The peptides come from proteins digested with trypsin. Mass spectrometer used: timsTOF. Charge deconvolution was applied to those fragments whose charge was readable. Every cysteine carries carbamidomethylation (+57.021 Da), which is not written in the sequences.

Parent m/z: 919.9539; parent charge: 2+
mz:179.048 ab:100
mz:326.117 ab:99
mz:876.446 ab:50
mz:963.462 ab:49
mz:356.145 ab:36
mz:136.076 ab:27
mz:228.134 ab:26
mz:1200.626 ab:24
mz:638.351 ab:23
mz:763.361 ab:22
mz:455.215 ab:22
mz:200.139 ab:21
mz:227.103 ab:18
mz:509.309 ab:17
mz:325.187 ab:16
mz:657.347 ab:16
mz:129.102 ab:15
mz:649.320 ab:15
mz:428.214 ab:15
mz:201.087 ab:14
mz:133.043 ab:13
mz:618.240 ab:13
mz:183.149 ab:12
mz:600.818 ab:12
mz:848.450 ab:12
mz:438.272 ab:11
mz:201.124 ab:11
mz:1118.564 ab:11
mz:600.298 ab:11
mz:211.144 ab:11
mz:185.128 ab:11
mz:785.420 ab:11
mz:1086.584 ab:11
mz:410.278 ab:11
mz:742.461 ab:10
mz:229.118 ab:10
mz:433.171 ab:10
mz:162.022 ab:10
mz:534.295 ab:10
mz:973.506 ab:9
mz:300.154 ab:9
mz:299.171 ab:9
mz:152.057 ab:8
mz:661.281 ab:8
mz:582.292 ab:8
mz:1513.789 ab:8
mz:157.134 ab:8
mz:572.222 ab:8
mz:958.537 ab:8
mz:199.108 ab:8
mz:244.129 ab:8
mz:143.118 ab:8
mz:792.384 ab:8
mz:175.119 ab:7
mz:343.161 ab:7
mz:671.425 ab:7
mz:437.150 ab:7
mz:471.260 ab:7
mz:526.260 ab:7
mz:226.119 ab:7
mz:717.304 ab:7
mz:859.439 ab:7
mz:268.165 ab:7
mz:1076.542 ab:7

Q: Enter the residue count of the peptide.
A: A total of 16 residues.

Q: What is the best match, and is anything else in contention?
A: NLDKEYLPIGGLAEFC, confident, 99%

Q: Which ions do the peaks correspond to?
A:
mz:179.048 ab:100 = y1+
mz:326.117 ab:99 = y2+
mz:876.446 ab:50 = b7+
mz:963.462 ab:49 = y9+
mz:356.145 ab:36 = n/a
mz:136.076 ab:27 = Imm-Y
mz:228.134 ab:26 = b2+
mz:1200.626 ab:24 = b11+
mz:638.351 ab:23 = n/a
mz:763.361 ab:22 = b6+
mz:455.215 ab:22 = n/a
mz:200.139 ab:21 = a2+
mz:227.103 ab:18 = n/a
mz:509.309 ab:17 = internal PIGGLA
mz:325.187 ab:16 = internal PIGG
mz:657.347 ab:16 = n/a
mz:129.102 ab:15 = n/a
mz:649.320 ab:15 = n/a
mz:428.214 ab:15 = n/a
mz:201.087 ab:14 = internal AE
mz:133.043 ab:13 = Imm-C(cam)
mz:618.240 ab:13 = n/a
mz:183.149 ab:12 = internal LP-CO
mz:600.818 ab:12 = b11++
mz:848.450 ab:12 = a7+
mz:438.272 ab:11 = internal PIGGL
mz:201.124 ab:11 = internal LD-CO
mz:1118.564 ab:11 = n/a
mz:600.298 ab:11 = b5+
mz:211.144 ab:11 = internal LP
mz:185.128 ab:11 = internal LA
mz:785.420 ab:11 = n/a
mz:1086.584 ab:11 = b9+
mz:410.278 ab:11 = n/a
mz:742.461 ab:10 = n/a
mz:229.118 ab:10 = internal LD
mz:433.171 ab:10 = n/a
mz:162.022 ab:10 = n/a
mz:534.295 ab:10 = internal KEYL
mz:973.506 ab:9 = b8+
mz:300.154 ab:9 = n/a
mz:299.171 ab:9 = internal GGLA
mz:152.057 ab:8 = n/a
mz:661.281 ab:8 = n/a
mz:582.292 ab:8 = b5-H2O+
mz:1513.789 ab:8 = b14+
mz:157.134 ab:8 = internal LA-CO
mz:572.222 ab:8 = n/a
mz:958.537 ab:8 = n/a
mz:199.108 ab:8 = n/a
mz:244.129 ab:8 = internal DK
mz:143.118 ab:8 = n/a
mz:792.384 ab:8 = n/a
mz:175.119 ab:7 = n/a
mz:343.161 ab:7 = b3+
mz:671.425 ab:7 = n/a
mz:437.150 ab:7 = y3-H2O+
mz:471.260 ab:7 = b4+
mz:526.260 ab:7 = n/a
mz:226.119 ab:7 = n/a
mz:717.304 ab:7 = n/a
mz:859.439 ab:7 = n/a
mz:268.165 ab:7 = internal PIG
mz:1076.542 ab:7 = y10+

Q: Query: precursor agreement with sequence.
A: The mass error is +0.7 ppm, as the calculated m/z is 919.9533.

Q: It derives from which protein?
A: Aspartate aminotransferase, mitochondrial (Got2, P05202), residues 91 to 106.